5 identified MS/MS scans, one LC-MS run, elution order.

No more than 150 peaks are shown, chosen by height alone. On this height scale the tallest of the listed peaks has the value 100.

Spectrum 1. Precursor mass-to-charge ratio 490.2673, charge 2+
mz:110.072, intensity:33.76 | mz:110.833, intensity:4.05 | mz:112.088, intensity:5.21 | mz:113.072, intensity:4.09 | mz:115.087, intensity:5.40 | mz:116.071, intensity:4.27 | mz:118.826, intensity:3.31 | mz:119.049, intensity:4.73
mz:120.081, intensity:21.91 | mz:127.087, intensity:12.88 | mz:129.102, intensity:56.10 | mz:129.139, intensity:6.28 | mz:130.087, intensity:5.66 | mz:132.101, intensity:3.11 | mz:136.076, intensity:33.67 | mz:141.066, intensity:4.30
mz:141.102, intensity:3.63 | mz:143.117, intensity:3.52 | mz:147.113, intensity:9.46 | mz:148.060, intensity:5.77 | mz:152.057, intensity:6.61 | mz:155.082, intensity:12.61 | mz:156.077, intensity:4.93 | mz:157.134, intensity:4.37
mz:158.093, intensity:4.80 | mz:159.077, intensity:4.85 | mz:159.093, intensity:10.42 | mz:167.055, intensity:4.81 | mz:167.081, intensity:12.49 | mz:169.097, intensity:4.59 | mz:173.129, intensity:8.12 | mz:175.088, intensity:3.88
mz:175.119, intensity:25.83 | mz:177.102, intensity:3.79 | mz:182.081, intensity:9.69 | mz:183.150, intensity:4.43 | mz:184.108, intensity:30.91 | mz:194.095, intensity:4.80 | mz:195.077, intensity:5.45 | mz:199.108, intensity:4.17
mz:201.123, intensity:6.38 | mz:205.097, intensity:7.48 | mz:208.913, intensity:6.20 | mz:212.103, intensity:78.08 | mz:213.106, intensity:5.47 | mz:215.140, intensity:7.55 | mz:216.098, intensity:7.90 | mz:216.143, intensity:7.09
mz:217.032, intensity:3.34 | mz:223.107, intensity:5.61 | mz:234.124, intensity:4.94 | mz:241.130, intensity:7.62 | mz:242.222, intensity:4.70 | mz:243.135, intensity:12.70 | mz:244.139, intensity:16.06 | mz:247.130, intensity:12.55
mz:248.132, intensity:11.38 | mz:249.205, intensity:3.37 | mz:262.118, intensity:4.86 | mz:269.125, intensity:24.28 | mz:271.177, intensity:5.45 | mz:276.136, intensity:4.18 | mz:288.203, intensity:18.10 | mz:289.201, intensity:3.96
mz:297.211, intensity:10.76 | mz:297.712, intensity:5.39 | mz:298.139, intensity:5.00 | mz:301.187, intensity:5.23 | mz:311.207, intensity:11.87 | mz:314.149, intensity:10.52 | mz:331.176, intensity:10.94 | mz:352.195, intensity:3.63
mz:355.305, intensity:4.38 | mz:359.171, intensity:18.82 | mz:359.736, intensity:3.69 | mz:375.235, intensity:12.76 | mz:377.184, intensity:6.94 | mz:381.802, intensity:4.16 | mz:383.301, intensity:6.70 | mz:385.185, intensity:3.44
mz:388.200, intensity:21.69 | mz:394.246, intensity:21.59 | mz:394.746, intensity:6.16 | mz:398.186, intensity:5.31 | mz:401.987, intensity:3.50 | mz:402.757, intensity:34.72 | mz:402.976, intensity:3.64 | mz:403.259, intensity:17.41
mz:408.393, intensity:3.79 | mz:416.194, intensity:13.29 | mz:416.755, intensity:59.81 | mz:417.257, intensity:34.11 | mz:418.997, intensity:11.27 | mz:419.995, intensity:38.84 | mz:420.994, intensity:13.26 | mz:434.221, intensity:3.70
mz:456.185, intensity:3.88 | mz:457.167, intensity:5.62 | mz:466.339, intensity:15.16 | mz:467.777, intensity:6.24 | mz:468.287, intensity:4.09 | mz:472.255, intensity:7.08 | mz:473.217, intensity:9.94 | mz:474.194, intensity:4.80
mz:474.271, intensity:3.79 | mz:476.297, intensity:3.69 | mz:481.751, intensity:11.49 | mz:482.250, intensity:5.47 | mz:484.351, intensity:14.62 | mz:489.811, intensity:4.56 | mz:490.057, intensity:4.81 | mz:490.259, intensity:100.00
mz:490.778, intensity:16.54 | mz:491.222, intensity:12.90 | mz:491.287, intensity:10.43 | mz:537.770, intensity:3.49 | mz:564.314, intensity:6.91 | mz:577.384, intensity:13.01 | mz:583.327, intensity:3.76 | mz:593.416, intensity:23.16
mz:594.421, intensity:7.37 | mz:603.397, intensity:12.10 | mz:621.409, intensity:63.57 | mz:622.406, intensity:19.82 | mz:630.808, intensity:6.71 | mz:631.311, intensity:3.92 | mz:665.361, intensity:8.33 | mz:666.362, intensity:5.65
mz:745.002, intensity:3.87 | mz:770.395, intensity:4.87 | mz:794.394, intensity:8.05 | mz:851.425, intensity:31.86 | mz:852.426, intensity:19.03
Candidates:
1) KGETFELR, probability 90%
PTMs: none; Monoisotopic mass: 978.5134 Da; Error: +6.7 ppm; Organism: Verticillium dahliae; Precursor neutral mass: 978.520 Da; Stretches of unproven order: G2-E3, F5-E6
Peaks accounted for: 851.425 [y7] | 175.119 [y1] | 120.081 [imm(F)] | 852.426 [y7 isotope] | 288.203 [y2] | 481.751 [prec-17^2+] | 665.361 [y5] | 564.314 [y4] | 666.362 [y5 isotope] | 482.250 [prec-17^2+ isotope] | 271.177 [y2-17] | 112.088 [imm(R-17)] | 298.139 [b3-17] | 158.093 [y1-17] | 169.097 [b2-17]

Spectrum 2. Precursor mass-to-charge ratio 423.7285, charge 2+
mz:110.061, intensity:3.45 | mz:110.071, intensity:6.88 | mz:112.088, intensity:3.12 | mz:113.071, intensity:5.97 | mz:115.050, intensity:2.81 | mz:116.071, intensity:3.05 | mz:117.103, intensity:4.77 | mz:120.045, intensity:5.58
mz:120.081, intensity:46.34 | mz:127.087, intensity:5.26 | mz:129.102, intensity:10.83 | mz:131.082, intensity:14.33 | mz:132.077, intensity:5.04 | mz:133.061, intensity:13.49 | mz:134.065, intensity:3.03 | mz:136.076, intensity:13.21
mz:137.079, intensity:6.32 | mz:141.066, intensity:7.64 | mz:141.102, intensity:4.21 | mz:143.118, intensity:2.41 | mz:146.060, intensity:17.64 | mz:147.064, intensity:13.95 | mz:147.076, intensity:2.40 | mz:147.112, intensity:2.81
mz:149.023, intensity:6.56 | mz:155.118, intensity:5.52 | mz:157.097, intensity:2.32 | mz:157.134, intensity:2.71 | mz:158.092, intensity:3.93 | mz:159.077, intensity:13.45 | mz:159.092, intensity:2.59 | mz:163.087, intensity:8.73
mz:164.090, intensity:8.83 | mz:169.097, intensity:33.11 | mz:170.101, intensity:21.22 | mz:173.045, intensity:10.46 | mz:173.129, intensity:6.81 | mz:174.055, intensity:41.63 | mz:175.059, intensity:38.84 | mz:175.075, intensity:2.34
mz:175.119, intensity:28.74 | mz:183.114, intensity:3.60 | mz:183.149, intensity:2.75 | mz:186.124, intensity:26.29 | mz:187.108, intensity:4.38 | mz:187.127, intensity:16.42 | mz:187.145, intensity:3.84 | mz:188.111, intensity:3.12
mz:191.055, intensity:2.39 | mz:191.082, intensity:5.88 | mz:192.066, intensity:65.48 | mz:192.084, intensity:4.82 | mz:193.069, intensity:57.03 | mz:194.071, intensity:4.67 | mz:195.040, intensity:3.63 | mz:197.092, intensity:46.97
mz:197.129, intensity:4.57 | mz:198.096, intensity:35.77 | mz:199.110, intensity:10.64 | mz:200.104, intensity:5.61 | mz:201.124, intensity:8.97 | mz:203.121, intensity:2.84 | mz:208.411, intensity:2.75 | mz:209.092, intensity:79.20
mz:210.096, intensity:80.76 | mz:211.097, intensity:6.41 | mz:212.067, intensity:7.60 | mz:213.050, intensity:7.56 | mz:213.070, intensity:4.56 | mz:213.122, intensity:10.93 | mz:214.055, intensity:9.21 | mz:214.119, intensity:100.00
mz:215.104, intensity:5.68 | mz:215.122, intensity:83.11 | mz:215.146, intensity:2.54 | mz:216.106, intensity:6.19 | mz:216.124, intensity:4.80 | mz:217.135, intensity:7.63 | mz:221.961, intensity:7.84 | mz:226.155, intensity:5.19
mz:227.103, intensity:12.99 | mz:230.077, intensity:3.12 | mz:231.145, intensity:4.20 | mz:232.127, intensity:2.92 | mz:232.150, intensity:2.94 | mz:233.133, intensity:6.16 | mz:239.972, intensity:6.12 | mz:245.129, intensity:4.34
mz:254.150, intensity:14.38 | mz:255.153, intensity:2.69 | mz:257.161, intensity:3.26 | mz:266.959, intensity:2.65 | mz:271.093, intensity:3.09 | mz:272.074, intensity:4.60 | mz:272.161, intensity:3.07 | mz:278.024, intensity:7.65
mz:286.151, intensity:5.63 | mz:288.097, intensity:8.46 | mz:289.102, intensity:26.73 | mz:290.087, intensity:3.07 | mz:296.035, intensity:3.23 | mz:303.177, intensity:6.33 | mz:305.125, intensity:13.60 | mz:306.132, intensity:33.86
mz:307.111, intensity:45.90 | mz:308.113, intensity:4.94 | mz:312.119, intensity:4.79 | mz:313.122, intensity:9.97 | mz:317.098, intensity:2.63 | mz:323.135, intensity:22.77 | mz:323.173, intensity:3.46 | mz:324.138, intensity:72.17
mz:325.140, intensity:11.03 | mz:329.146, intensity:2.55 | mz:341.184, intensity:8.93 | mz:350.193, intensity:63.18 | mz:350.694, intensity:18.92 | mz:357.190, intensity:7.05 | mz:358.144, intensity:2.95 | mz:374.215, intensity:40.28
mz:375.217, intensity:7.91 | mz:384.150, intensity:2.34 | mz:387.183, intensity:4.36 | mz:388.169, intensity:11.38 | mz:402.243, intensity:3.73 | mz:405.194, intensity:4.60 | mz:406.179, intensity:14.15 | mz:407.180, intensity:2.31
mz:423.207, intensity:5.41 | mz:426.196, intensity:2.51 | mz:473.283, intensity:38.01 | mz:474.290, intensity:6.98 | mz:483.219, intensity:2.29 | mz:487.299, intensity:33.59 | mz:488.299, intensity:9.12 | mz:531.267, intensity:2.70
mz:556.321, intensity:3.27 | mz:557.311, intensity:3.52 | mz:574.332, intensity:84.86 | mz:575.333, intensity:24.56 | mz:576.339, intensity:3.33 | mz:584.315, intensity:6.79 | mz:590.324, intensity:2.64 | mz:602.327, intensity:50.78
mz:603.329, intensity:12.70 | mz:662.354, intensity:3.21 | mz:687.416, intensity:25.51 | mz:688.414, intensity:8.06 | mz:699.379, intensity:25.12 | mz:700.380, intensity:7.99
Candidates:
1) FPEAQVR, probability 95%
PTMs: none; Monoisotopic mass: 845.4396 Da; Error: +3.4 ppm; Precursor neutral mass: 845.442 Da; Stretches of unproven order: Q5-V6
Peaks accounted for: 350.193 [y6^2+] | 602.327 [y5] | 120.081 [imm(F)] | 473.283 [y4] | 175.119 [y1] | 699.379 [y6] | 350.694 [y6^2+ isotope] | 603.329 [y5 isotope] | 341.184 [y6-18^2+] | 700.380 [y6 isotope] | 217.135 [a2] | 474.290 [y4 isotope] | 584.315 [y5-18] | 245.129 [b2] | 158.092 [y1-17] | 402.243 [y3] | 257.161 [y2-17] | 112.088 [imm(R-17)]

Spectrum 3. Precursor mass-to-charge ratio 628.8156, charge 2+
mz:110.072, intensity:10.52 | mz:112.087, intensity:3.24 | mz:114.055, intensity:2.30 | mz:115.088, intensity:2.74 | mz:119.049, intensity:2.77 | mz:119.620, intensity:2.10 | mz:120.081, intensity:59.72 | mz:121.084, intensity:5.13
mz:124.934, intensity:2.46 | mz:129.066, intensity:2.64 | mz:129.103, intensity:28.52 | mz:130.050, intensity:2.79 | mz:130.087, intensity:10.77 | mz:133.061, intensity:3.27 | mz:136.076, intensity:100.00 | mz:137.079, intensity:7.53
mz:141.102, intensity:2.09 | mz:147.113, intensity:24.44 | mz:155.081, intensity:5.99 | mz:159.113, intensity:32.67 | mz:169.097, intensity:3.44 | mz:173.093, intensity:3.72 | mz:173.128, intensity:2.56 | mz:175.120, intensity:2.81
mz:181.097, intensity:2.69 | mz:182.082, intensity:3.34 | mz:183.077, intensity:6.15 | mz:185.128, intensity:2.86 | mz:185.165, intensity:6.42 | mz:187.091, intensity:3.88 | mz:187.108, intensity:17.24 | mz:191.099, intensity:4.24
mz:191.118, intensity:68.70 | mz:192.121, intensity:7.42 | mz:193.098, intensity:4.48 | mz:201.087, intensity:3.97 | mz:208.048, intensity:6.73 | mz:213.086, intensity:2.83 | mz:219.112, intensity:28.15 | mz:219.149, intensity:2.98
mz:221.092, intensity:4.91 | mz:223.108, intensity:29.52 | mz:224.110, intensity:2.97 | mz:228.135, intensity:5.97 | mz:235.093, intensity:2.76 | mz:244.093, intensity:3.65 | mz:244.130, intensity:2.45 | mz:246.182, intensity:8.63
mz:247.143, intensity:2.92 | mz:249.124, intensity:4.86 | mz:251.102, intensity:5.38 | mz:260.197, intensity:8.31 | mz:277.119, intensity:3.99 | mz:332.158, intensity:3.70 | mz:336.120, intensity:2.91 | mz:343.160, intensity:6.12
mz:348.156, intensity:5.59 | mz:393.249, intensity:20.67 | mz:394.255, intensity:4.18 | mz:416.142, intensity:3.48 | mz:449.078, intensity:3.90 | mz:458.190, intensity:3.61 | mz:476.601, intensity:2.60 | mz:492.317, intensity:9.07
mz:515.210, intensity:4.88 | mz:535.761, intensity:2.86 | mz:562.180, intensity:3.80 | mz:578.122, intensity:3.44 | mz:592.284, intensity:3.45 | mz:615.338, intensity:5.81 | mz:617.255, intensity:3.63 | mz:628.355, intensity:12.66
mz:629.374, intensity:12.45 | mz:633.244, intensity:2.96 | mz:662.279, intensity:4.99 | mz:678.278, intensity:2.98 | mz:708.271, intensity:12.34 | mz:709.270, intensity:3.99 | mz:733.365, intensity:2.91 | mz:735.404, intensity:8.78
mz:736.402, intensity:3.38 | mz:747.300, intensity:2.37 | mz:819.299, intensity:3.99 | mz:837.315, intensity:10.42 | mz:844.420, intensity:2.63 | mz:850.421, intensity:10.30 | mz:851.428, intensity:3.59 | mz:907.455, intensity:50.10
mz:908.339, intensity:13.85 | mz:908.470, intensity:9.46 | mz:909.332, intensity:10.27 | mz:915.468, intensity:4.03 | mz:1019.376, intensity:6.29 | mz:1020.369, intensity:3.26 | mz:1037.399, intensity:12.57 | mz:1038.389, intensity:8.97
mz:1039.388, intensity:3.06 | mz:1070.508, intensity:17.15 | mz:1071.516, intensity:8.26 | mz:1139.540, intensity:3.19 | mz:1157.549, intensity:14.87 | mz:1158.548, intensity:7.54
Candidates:
1) VSYGDNEVFVK, probability 99%
PTMs: none; Monoisotopic mass: 1255.6085 Da; Error: +6.5 ppm; Precursor neutral mass: 1255.617 Da; Stretches of unproven order: N6-E7
Peaks accounted for: 136.076 [imm(Y)] | 120.081 [imm(F)] | 907.455 [y8] | 159.113 [a2] | 223.108 [SY-28 internal] | 129.103 [y1-18] | 147.113 [y1] | 393.249 [y3] | 187.108 [b2] | 1070.508 [y9] | 1157.549 [y10] | 130.087 [y1-17] | 850.421 [y7] | 492.317 [y4] | 735.404 [y6] | 246.182 [y2] | 1071.516 [y9 isotope] | 1158.548 [y10 isotope] | 137.079 [imm(Y) isotope] | 343.160 [NEV internal] | 251.102 [SY internal] | 121.084 [imm(F) isotope] | 221.092 [YG internal] | 193.098 [YG-28 internal] | 394.255 [y3 isotope] | 332.158 [b3-18] | 244.093 [NE internal] | 458.190 [DNEV internal] | 851.428 [y7 isotope] | 416.142 [GDNE internal] | 169.097 [b2-18] | 736.402 [y6 isotope] | 1139.540 [y10-18] | 219.149 [VF-28 internal] | 224.110 [SY-28 internal isotope] | 247.143 [VF internal] | 336.120 [YGD internal] | 535.761 [y9^2+] | 747.300 [b7-18]

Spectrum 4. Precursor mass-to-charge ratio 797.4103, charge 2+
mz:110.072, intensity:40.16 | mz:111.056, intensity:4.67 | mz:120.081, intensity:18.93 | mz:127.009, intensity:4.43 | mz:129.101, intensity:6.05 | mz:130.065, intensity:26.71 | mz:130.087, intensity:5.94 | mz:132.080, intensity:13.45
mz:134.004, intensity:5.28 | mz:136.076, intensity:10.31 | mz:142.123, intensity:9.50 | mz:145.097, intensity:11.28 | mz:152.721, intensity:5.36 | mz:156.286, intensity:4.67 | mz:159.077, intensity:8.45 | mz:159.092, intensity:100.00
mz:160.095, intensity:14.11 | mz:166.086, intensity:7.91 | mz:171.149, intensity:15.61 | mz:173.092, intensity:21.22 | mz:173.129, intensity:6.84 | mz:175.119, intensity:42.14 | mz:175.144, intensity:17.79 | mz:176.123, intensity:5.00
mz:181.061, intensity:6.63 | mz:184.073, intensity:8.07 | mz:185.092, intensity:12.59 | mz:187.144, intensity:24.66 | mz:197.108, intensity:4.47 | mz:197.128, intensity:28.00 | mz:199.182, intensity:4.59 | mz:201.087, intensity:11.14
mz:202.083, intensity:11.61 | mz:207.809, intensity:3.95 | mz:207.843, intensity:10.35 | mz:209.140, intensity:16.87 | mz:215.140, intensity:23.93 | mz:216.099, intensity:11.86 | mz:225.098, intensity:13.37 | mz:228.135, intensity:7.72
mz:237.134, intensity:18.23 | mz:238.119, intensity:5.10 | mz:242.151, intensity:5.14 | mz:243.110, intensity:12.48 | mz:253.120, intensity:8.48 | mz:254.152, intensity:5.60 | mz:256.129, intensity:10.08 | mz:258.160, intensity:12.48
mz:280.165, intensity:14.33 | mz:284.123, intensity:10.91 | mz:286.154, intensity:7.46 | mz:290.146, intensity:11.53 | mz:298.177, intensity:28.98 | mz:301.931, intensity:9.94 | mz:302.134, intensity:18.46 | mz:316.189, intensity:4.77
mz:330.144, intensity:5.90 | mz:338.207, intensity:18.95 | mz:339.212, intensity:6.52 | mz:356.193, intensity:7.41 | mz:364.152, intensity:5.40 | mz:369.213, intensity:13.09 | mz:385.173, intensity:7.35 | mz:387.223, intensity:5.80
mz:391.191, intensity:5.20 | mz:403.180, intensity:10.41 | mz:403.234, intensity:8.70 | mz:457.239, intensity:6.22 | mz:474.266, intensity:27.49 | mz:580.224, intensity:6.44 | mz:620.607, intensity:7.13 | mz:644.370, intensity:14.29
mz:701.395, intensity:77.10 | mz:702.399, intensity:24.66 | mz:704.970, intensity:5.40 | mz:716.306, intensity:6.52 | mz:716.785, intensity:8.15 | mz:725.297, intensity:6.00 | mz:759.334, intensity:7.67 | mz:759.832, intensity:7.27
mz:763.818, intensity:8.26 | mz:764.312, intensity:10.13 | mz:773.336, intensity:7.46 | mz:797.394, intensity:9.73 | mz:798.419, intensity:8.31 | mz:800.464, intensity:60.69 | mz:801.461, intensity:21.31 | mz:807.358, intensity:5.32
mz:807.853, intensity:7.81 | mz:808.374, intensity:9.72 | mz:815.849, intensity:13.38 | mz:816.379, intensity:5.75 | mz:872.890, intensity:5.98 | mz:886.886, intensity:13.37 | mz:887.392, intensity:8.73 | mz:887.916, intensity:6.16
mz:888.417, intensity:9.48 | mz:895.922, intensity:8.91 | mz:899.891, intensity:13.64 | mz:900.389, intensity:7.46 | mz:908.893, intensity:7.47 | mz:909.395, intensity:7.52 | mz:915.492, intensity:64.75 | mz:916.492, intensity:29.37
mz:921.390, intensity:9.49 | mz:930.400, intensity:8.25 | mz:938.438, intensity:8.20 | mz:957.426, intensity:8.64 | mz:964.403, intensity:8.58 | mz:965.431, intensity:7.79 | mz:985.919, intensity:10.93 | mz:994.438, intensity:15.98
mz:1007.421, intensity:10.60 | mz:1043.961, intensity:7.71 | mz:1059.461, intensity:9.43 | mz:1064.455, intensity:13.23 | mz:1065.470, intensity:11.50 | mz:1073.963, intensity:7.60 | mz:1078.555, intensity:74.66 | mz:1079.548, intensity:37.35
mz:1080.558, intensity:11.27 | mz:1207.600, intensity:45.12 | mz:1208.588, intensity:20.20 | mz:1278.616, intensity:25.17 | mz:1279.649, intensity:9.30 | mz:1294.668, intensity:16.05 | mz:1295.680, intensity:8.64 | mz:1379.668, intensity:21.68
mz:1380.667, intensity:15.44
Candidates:
1) ITTAEYDVGGIAIDR, probability 99%
PTMs: none; Monoisotopic mass: 1592.8046 Da; Error: +0.9 ppm; Precursor neutral mass: 1592.806 Da; Stretches of unproven order: I1-T2, G10-I11
Peaks accounted for: 701.395 [y7] | 1078.555 [y10] | 915.492 [y9] | 800.464 [y8] | 1207.600 [y11] | 175.119 [y1] | 916.492 [y9 isotope] | 298.177 [b3-18] | 197.128 [b2-18] | 474.266 [y4] | 1278.616 [y12] | 187.144 [a2] | 702.399 [y7 isotope] | 215.140 [b2] | 1379.668 [y13] | 801.461 [y8 isotope] | 302.134 [TAE internal] | 1380.667 [y13 isotope] | 644.370 [y6] | 369.213 [b4-18] | 290.146 [y2] | 284.123 [TAE-18 internal] | 403.180 [TTAE internal] | 136.076 [imm(Y)] | 403.234 [y3] | 228.135 [GGI internal] | 457.239 [y4-17] | 387.223 [b4] | 364.152 [AEY internal] | 242.151 [GIA internal] | 176.123 [y1 isotope] | 316.189 [b3]

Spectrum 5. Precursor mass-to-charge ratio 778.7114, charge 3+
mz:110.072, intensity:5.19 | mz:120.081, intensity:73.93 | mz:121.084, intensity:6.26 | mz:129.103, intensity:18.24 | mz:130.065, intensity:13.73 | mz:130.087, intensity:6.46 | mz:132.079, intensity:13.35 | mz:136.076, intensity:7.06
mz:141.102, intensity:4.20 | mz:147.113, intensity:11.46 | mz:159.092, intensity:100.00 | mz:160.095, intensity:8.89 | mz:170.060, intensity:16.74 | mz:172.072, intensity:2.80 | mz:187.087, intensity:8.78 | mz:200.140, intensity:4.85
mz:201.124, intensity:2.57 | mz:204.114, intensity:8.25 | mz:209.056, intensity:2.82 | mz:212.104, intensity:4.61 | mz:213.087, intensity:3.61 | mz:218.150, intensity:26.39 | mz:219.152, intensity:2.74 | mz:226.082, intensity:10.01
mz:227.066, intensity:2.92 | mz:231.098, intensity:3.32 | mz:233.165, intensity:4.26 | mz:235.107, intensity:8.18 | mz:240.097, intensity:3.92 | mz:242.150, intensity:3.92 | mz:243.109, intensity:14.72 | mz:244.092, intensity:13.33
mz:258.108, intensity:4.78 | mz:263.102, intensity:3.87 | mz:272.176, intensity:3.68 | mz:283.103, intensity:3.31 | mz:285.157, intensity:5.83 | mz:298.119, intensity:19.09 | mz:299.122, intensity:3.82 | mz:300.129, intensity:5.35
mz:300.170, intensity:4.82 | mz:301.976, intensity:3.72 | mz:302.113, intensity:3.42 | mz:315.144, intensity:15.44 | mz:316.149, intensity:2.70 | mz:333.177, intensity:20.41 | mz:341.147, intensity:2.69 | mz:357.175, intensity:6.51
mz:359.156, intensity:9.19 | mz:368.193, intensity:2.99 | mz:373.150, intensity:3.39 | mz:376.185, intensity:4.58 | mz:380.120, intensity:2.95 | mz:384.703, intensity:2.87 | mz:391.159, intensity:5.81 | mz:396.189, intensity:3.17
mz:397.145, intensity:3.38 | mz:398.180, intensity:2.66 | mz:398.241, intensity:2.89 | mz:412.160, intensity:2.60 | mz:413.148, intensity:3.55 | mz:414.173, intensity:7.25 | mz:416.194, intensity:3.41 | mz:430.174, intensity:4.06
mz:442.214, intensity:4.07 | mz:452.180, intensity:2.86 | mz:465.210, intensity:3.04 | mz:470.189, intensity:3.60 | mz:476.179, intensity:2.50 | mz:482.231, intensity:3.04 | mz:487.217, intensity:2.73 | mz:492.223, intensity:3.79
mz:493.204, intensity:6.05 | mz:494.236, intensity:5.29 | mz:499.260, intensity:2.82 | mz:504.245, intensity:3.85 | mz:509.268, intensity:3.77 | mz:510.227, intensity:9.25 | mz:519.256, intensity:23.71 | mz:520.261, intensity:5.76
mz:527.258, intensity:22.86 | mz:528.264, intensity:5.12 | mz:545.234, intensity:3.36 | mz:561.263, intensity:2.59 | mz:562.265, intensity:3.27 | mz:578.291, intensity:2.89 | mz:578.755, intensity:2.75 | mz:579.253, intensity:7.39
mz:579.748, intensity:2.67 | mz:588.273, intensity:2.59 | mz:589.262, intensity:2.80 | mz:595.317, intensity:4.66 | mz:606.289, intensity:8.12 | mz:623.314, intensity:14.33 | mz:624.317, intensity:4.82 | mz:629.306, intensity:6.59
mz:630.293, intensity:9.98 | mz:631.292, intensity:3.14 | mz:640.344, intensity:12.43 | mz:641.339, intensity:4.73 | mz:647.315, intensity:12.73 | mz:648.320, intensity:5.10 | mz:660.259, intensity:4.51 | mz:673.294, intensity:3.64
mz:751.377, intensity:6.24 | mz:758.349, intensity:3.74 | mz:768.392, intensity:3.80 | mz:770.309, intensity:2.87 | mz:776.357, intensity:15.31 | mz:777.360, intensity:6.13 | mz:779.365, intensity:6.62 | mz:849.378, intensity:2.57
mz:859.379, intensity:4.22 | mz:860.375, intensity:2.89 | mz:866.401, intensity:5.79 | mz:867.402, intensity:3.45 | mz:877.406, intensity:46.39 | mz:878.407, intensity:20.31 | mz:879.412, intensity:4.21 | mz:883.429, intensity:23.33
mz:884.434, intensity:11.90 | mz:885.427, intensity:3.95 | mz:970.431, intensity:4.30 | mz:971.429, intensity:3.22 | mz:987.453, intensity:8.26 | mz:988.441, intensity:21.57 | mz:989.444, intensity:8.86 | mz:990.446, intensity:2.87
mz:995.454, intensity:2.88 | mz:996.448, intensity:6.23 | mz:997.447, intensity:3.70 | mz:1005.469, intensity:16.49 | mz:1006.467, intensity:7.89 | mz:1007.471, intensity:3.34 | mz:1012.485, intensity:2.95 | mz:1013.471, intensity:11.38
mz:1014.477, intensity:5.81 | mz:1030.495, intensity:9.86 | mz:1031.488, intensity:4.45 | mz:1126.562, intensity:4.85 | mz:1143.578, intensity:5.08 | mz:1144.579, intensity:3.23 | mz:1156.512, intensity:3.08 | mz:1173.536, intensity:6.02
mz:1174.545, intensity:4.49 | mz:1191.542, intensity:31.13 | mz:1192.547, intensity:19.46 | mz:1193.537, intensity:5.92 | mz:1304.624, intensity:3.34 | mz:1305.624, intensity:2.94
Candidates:
1) NQGNLLQDFIWQTEQWDAK, probability 99%
PTMs: none; Monoisotopic mass: 2333.1077 Da; Error: +2.0 ppm; Organism: Verticillium dahliae; Precursor neutral mass: 2333.112 Da; Stretches of unproven order: N1-Q2, Q7-D8
Peaks accounted for: 159.092 [imm(W)] | 120.081 [imm(F)] | 877.406 [y7] | 1191.542 [y9] | 218.150 [y2] | 519.256 [y4] | 883.429 [b8] | 527.258 [b5] | 988.441 [y8-17] | 333.177 [y3] | 878.407 [y7 isotope] | 1192.547 [y9 isotope] | 129.103 [y1-18] | 1005.469 [y8] | 315.144 [WQ internal] | 776.357 [y6] | 243.109 [b2] | 623.314 [b6-17] | 244.092 [QD internal] | 647.315 [y5] | 640.344 [b6] | 884.434 [b8 isotope] | 147.113 [y1] | 1013.471 [b9-17] | 226.082 [b2-17] | 630.293 [y5-17] | 1030.495 [b9] | 510.227 [b5-17] | 359.156 [QTE internal] | 160.095 [imm(W) isotope] | 989.444 [y8-17 isotope] | 987.453 [y8-18] | 235.107 [DF-28 internal] | 1006.467 [y8 isotope] | 414.173 [b4] | 629.306 [y5-18] | 357.175 [LQD internal] | 130.087 [y1-17] | 121.084 [imm(F) isotope] | 751.377 [b7-17] | 777.360 [y6 isotope] | 1173.536 [y9-18] | 285.157 [GNL internal] | 1014.477 [b9-17 isotope] | 391.159 [QDF internal] | 866.401 [b8-17] | 520.261 [y4 isotope] | 300.129 [b3] | 528.264 [b5 isotope] | 648.320 [y5 isotope] | 1143.578 [b10] | 200.140 [y2-18] | 1126.562 [b10-17] | 624.317 [b6-17 isotope] | 300.170 [IW internal] | 258.108 [EQ internal] | 376.185 [DFI internal] | 1174.545 [y9-18 isotope] | 879.412 [y7 2nd isotope] | 430.174 [QWD internal] | 240.097 [EQ-18 internal] | 242.150 [LQ internal] | 263.102 [DF internal] | 504.245 [LQDF internal] | 758.349 [y6-18] | 272.176 [IW-28 internal] | 213.087 [TE-18 internal] | 867.402 [b8-17 isotope] | 302.113 [WD internal] | 416.194 [WQT internal] | 373.150 [WDA internal] | 397.145 [b4-17] | 545.234 [WQTE internal] | 1007.471 [y8 2nd isotope] | 1304.624 [y10] | 231.098 [TE internal] | 283.103 [b3-17] | 562.265 [DFIW internal] | 1144.579 [b10 isotope] | 631.292 [y5-17 isotope] | 1012.485 [b9-18] | 1305.624 [y10 isotope] | 398.241 [GNLL internal] | 990.446 [y8-17 2nd isotope] | 499.260 [a5] | 172.072 [GN internal] | 219.152 [y2 isotope] | 487.217 [QTEQ internal] | 316.149 [WQ internal isotope] | 341.147 [QTE-18 internal] | 398.180 [WQT-18 internal] | 201.124 [y2-17]

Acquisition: Protease for the digest: trypsin. Run on Q Exactive, fragmented with HCD.